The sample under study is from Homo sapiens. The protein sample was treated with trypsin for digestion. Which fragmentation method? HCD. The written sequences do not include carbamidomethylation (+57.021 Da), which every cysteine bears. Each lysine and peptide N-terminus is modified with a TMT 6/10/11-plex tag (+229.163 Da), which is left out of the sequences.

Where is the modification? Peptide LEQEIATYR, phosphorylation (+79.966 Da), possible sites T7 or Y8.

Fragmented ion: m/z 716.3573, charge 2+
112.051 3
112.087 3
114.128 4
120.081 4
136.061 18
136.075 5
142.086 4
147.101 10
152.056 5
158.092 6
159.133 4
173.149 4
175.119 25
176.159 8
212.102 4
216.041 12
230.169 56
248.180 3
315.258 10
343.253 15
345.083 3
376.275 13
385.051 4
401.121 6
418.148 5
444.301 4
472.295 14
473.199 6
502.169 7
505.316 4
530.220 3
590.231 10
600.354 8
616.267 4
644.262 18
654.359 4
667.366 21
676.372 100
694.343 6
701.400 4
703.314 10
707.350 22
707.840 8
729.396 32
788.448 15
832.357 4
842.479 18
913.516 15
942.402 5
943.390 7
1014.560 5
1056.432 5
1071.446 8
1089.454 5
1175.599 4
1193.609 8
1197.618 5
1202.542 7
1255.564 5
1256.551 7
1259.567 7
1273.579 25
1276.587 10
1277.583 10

The site is Y8, that is, LEQEIATY[Phospho]R. Take y2 at 418.148 and b7 at 1014.560: this evidence fits Y8 and not T7.

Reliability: 99%
Fragment assignments:
112.087	imm R-NH3
136.075	imm Y
158.092	y1-NH3
175.119	y1
216.041	imm Y(ph)
230.169	intact tag
315.258	a1
343.253	b1
401.121	y2-NH3
418.148	y2
444.301	a2
472.295	b2
502.169	y3-NH3
590.231	y4
600.354	b3
667.366	prec-H3PO4(2+)
701.400	a4
703.314	y5
707.350	prec-H2O(2+)
707.840	prec-NH3(2+)
729.396	b4
832.357	y6
842.479	b5
913.516	b6
942.402	y7-H2O
943.390	y7-NH3
1014.560	b7
1071.446	y8-H2O
1089.454	y8